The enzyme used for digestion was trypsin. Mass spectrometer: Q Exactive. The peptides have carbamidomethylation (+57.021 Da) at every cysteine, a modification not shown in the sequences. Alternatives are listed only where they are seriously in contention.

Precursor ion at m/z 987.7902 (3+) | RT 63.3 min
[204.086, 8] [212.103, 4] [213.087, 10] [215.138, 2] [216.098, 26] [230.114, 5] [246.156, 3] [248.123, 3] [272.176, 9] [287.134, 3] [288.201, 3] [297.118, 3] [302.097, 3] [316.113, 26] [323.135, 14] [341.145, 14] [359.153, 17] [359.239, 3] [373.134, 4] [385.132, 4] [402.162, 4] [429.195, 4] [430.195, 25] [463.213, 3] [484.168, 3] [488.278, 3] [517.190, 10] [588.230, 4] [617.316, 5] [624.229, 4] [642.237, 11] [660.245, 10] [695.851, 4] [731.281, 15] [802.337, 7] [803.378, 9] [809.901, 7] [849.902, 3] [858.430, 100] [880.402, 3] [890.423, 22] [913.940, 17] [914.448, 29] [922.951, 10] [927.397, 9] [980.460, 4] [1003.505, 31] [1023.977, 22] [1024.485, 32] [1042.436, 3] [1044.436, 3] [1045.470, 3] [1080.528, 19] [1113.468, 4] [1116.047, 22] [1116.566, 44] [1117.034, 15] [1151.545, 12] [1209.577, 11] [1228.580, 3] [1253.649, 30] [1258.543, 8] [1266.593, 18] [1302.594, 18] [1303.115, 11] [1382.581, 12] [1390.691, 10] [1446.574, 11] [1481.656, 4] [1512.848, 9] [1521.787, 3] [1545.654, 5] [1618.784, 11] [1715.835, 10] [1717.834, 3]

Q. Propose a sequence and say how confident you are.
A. [Acetyl]-TSQADDAALSDEPPMHHIISGEEEIAR
Estimated confidence: firm, 99%
Alternatives: none found

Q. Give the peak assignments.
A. 858.430 y15++, 1024.485 y18++ isotope, 1003.505 y9, 1253.649 y11, 914.448 y16-NH3++, 316.113 internal-GEE, 216.098 internal-SQ, 430.195 b4, 1116.047 y20++, 890.423 y8, 1023.977 y18++, 1080.528 y19++, 1266.593 y23++, 913.940 y16-H2O++, 359.153 b3, 731.281 b7, 341.145 b3-H2O, 1151.545 y21++, 642.237 b6-H2O, 1618.784 y14, 1715.835 y15, 1390.691 y12, 660.245 b6, 922.951 y16++, 213.087 b2-H2O, 803.378 y7, 809.901 y14++, 802.337 b8, 617.316 y5, 373.134 internal-ADDA, 402.162 internal-SQAD, 980.460 y17++, 695.851 y12++, 463.213 internal-PPMH, 488.278 y4, 287.134 internal-SQA, 302.097 internal-ADD, 849.902 y15-NH3++, 359.239 y3, 246.156 y2

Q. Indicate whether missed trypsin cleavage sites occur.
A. None.

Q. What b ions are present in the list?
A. b3, b4, b6, b7 and b8.